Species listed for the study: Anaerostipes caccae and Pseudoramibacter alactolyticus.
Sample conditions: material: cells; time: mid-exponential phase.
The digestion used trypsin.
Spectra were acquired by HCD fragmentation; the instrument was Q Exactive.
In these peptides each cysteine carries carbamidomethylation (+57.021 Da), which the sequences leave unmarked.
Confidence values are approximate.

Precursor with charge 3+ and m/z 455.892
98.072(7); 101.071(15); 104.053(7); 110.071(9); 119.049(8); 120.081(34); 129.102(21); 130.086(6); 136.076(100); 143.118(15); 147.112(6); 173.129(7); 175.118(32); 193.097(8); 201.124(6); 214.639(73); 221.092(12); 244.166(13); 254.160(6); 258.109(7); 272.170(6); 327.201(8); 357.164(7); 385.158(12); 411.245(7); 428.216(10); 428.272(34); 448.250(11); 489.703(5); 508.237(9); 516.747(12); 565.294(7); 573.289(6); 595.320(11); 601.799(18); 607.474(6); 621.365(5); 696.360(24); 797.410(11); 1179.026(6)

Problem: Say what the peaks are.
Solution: y1 (175.118); y3 (428.272); y3 2+ (214.639); y8 2+ (516.747); y9 2+ (573.289); y10 2+ (601.799); b2 (221.092); y3-NH3 (411.245); y8-NH3 2+ (508.237); a2 (193.097); int(PR) (254.160); int(QE) (258.109); int(GIQE) (428.216); imm Q (101.071); imm M (104.053); imm Y (136.076)

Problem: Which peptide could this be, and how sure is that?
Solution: YGIQEMTDPRR, probability 0.99

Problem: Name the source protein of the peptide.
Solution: 4Fe-4S Mo/W bis-MGD-type domain-containing protein (HMP0721_2296, E6MJW1, Pseudoramibacter alactolyticus), residues 38 to 48.

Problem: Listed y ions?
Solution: y1, y3, y8, y9 and y10.

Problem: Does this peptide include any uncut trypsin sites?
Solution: Cleavage was missed after R10, for a total of 1.